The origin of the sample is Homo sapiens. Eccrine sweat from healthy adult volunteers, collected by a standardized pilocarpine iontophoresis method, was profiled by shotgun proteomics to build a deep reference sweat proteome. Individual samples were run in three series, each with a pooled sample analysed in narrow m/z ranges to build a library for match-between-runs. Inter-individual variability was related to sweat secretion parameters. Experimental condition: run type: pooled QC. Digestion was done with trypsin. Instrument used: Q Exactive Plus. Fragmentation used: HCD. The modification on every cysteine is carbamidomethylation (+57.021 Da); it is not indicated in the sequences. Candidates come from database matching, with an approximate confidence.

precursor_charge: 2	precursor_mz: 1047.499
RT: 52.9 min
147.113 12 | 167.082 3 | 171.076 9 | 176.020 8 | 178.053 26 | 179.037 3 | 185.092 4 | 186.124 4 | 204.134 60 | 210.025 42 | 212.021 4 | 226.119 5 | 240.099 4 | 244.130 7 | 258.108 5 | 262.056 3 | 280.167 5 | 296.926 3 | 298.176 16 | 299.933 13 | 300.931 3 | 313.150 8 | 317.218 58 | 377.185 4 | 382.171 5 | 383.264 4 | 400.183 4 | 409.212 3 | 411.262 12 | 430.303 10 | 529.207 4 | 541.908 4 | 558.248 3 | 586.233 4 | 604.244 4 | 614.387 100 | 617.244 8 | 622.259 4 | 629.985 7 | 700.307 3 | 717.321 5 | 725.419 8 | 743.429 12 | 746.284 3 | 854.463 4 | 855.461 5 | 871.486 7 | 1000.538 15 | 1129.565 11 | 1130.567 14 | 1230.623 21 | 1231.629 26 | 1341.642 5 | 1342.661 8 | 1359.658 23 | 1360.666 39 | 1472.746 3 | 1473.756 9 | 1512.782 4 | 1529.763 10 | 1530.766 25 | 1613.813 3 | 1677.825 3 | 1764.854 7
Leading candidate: AATSSM(+15.99)GLETEEQEPSIIGK 0.99
Modified residues: oxidation on M6 | Molecular formula: C86H144N22O36S | Bond coverage: 14 of 19 | Protein: Protein-glutamine gamma-glutamyltransferase E (TGM3, Q08188) | Precursor neutral mass: 2092.983 Da | Order not fixed by the main ion series: A1-T3, S4-M6, P15-S16
Fragment assignments: 614.39 y6; 204.13 y2; 317.22 y3; 1231.63 y11 iso1; 1359.66 y12; 1230.62 y11; 298.18 internal-PSI; 1000.54 y9; 1130.57 y10 iso1; 743.43 y7; 411.26 internal-PSII; 147.11 y1; 1129.57 y10; 1529.76 y14; 430.30 y4; 313.15 b4-H2O; 725.42 y7-H2O; 871.49 y8; 244.13 b3; 717.32 b8-H2O; 1341.64 y12-H2O; 280.17 internal-PSI-H2O; 258.11 internal-EQ; 855.46 y8-NH3 iso1; 226.12 b3-H2O; 186.12 y2-H2O; 854.46 y8-NH3; 400.18 b5-H2O; 604.24 b7-H2O; 622.26 b7; 185.09 internal-PS; 240.10 internal-EQ-H2O; 167.08 internal-PS-H2O; 1472.75 y13; 558.25 b7-CH4SO